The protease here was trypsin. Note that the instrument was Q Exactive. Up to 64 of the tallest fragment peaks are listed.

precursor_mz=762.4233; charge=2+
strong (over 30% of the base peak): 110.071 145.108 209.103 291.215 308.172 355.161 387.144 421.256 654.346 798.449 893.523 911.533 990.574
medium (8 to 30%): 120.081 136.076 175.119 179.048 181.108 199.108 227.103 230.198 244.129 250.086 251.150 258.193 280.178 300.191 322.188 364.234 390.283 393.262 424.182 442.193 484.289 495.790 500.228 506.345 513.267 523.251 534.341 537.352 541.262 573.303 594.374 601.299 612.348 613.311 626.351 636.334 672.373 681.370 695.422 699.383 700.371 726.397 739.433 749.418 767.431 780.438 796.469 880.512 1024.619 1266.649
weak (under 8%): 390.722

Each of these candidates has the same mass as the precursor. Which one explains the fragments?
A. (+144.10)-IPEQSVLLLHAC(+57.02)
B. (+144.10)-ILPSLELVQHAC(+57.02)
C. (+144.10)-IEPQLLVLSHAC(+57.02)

The answer is (+144.10)-IPEQSVLLLHAC(+57.02), option A.

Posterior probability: 0.99
Assigned peaks:
145.108	cleaved tag
110.071	immonium H
387.144	y3
355.161	internal PEQ
911.533	b7
798.449	b6
654.346	internal PEQSVL
893.523	b7-H2O
780.438	b6-H2O
258.193	b1
230.198	a1
442.193	internal PEQS
541.262	internal PEQSV
699.383	b5
1024.619	b8
250.086	y2
681.370	b5-H2O
500.228	y4
364.234	internal LLH
179.048	y1
612.348	b4
613.311	y5
1266.649	y11
322.188	internal LHA
726.397	y6
484.289	b3
300.191	internal SVL